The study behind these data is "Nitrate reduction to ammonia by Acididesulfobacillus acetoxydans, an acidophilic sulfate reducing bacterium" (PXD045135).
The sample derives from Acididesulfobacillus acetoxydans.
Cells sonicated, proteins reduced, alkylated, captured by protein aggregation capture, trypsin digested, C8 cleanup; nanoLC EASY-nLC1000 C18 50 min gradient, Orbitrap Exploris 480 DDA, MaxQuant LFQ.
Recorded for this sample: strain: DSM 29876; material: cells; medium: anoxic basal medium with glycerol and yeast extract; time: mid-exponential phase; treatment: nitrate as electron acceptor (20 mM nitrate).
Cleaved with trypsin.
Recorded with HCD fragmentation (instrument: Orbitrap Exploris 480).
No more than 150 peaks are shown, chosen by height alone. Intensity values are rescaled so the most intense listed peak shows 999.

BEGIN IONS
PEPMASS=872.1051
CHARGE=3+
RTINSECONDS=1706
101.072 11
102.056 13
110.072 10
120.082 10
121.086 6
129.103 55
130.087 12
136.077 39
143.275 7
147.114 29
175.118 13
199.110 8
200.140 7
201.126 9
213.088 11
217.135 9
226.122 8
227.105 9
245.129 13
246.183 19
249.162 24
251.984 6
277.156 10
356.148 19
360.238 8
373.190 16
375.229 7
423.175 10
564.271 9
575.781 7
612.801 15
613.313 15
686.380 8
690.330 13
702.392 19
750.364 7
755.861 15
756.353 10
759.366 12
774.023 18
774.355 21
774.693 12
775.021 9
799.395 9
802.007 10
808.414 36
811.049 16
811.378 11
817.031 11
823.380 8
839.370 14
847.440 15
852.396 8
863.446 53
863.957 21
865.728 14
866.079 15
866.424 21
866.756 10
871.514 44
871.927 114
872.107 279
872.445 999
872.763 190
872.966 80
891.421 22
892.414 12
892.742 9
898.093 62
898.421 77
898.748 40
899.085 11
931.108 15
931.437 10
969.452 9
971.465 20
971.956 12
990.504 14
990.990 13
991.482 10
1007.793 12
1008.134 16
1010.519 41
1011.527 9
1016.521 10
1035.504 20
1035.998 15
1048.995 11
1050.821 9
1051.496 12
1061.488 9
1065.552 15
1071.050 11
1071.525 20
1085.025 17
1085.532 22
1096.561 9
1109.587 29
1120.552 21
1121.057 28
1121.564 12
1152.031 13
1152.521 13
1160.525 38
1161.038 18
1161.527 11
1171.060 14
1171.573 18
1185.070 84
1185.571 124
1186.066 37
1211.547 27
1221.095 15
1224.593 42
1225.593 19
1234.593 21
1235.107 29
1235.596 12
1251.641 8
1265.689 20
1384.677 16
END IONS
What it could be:
1. AREQVYEGYDFQALRDQVAEVK (confidence 90%)
Chemical formula: C115H176N32O38 | Calculated mass: 2613.2823 Da | Intensity explained: 25% | Bonds covered: 8 of 21 | Source protein: Lactate utilization protein B (DEACI_1652, A0A8S0W7P8) | Residues: 33-54 | Precursor neutral mass: 2613.293 Da | Order not shown by the fragments: A1-Q4, V5-D10, F11-D16
Ions assigned: 101.072 Q immonium, 102.056 E immonium, 120.082 F immonium, 129.103 y1-H2O, 130.087 y1-NH3, 136.077 Y immonium, 147.114 y1, 246.183 y2, 375.229 y3, 702.392 y12^2, 872.107 p^3, 971.465 b16^2, 1035.504 b17^2, 1035.998 b17^2 13C, 1065.552 y18^2, 1085.025 b18^2, 1085.532 b18^2 13C, 1120.552 b19^2, 1121.057 b19^2 13C, 1121.564 b19^2 13C2, 1185.070 b20^2, 1185.571 b20^2 13C, 1186.066 b20^2 13C2, 1211.547 b10, 1234.593 b21^2